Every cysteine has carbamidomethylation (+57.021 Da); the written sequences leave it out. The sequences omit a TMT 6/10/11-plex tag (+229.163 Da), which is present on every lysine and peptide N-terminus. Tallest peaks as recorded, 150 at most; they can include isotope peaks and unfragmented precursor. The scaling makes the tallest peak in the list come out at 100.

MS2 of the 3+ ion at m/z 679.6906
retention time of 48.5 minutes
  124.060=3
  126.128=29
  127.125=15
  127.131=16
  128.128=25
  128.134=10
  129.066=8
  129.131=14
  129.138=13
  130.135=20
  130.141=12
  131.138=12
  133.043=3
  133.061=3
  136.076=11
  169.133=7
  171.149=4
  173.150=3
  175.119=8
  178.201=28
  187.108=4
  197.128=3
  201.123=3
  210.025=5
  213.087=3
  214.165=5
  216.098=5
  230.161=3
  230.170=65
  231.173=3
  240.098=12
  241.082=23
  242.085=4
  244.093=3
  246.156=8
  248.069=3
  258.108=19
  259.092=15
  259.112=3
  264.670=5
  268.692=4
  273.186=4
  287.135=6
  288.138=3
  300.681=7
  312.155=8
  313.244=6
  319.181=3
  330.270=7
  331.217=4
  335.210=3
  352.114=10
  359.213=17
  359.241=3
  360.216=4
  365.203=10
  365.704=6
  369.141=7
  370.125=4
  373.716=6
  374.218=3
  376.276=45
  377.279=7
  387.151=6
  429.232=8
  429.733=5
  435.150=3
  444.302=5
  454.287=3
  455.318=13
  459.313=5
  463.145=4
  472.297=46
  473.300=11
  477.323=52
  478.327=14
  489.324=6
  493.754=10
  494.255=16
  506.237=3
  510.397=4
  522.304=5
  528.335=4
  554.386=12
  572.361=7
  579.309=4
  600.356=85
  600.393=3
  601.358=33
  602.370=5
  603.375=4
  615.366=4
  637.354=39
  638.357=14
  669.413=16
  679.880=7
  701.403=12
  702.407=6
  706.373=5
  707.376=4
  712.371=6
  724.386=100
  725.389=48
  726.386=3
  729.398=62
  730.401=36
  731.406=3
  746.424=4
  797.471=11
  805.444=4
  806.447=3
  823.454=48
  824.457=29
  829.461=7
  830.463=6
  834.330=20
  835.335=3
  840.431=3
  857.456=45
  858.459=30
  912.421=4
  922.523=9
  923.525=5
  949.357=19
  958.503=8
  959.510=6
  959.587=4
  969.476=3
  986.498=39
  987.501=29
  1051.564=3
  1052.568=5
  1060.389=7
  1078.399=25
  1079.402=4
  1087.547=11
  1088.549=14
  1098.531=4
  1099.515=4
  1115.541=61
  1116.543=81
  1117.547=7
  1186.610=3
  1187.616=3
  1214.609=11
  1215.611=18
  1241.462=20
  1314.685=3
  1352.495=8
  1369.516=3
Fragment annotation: 376.276 y1 +K, 477.323 y2 +T, 637.354 y3 +C, 319.181 y3^2, 724.386 y4 +S, 823.454 y5 +V, 922.523 y6 +V, 1051.564 y7 +E, 359.213 b1 +E, 472.297 b2 +L, 600.356 b3 +Q, 729.398 b4 +E, 857.456 b5 +Q, 986.498 b6 +E, 1115.541 b7 +E, 1214.609 b8 +V, 459.313 y2-H2O, 230.161 y2-H2O^2, 706.373 y4-H2O, 805.444 y5-H2O, 454.287 b2-H2O, 712.371 b4-NH3, 840.431 b5-NH3, 969.476 b6-NH3, 331.217 a1, 444.302 a2, 572.361 a3, 701.403 a4, 829.461 a5, 958.503 a6, 1087.547 a7, 1186.610 a8, 187.108 internal-VS, 240.098 internal-QE-H2O, 241.082 internal-EE-H2O, 248.069 internal-SC, 258.108 internal-QE, 259.092 internal-EE, 369.141 internal-EQE-H2O, 387.151 internal-EQE, 133.043 immonium C(cam), 230.170 intact tag, 126.128 reporter ion, 127.125 reporter ion, 127.131 reporter ion, 128.128 reporter ion, 128.134 reporter ion, 129.131 reporter ion, 129.138 reporter ion, 130.135 reporter ion, 130.141 reporter ion, 131.138 reporter ion, 231.173 intact tag isotope, 242.085 internal-EE-H2O isotope, 259.112 internal-QE isotope, 360.216 b1 isotope, 377.279 y1 isotope, 473.300 b2 isotope, 478.327 y2 isotope, 601.358 b3 isotope, 638.357 y3 isotope, 702.407 a4 isotope, 707.376 y4-H2O isotope, 725.389 y4 isotope, 726.386 y4 2nd isotope, 730.401 b4 isotope, 731.406 b4 2nd isotope, 806.447 y5-H2O isotope, 824.457 y5 isotope, 830.463 a5 isotope, 858.459 b5 isotope, 923.525 y6 isotope, 959.510 a6 isotope, 987.501 b6 isotope, 1088.549 a7 isotope, 1116.543 b7 isotope, 1117.547 b7 2nd isotope, 1187.616 a8 isotope
Peptide candidates:
  ELQEQEEVVSCTK (0.99)
Mods: only the fixed ones | Formula: C80[13C]8H147N19[15N]2O31S | Theoretical neutral mass: 2036.0502 Da | Protein: Early endosome antigen 1 (Eea1, Q8BL66) | Residues: 773-785 | Observed mass: 2036.050 Da

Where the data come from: organism=Mus musculus. Sample conditions: run type: fraction series; material: liver; genotype: Hlcs floxed; time: 24 h fasted; tmt mix: eGFP-injected control and iCre-injected Hlcs liver knockout; fraction: 12. Proteins were subjected to digestion with trypsin. Peptides were fragmented with HCD and the spectra were recorded on Orbitrap Fusion Lumos.